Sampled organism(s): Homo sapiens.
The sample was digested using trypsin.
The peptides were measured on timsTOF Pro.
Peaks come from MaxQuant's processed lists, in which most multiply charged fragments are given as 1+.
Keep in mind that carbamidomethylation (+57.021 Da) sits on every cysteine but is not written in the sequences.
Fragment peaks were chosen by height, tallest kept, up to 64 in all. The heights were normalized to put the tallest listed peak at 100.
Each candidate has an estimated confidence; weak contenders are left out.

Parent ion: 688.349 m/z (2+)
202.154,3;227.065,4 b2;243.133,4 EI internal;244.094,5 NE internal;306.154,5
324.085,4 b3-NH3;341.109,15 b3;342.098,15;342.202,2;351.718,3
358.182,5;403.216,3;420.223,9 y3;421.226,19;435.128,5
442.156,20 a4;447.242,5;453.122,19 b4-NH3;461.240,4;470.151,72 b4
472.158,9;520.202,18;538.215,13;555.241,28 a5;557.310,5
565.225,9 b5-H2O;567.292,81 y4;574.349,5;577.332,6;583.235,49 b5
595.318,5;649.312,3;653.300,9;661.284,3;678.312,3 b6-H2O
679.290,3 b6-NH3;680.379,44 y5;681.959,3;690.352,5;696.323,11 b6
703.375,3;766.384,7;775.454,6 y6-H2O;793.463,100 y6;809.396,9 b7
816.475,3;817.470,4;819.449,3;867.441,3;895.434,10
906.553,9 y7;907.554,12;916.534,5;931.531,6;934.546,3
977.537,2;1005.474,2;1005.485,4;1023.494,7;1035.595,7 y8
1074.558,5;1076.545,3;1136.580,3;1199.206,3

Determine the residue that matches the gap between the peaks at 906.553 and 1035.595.
Gap of 129.042 observed, consistent with residue mass 129.043 for glutamate (E).

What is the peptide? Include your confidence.
(pyro)-QDNEILIFWSK
Probability correct: 0.99

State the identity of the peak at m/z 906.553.
m/z 906.553 is y7: the last 7 residues (ILIFWSK), charge 1+.